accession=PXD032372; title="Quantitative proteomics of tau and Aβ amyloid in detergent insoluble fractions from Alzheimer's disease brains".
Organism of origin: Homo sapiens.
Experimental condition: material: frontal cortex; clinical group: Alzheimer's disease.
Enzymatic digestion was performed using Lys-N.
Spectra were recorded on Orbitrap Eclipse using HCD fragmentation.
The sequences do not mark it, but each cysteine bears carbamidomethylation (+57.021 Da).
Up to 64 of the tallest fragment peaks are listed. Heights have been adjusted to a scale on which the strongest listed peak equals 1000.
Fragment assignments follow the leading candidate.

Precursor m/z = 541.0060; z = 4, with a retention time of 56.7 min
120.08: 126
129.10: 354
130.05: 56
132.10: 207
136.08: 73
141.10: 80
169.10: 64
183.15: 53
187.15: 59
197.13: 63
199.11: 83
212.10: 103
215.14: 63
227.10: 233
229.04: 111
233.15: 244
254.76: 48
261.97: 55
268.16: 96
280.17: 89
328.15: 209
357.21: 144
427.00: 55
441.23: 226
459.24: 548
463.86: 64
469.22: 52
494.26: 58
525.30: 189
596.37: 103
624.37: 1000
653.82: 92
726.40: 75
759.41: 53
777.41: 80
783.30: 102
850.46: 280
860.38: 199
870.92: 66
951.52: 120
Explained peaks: 132.10 is y1 +I, 129.10 is b2(2+) +KK, 777.41 is b6, 469.22 is b7(2+) +C, 860.38 is b14(2+), 136.08 is immonium Y
Interpretation: KKYEDICPSTHNMDVPNI [fairly high, 90%]
Molecular formula: C92H145N25O31S2
Calculated mass: 2159.9980 Da
Mass error: -1.4 ppm
Intensity explained: 16%
Backbone bonds with an ion: 5 of 17
Order taken from the database: Y3-I6, P8-D14, V15-N17
Probable co-eluting peptide: KEVPAVPETL/2 at m/z 541.81, with 233.15 is y2, 357.21 is b3, 459.24 is y4, 525.30 is b5, 624.37 is b6, 726.40 is y7, 850.46 is b8, 951.52 is b9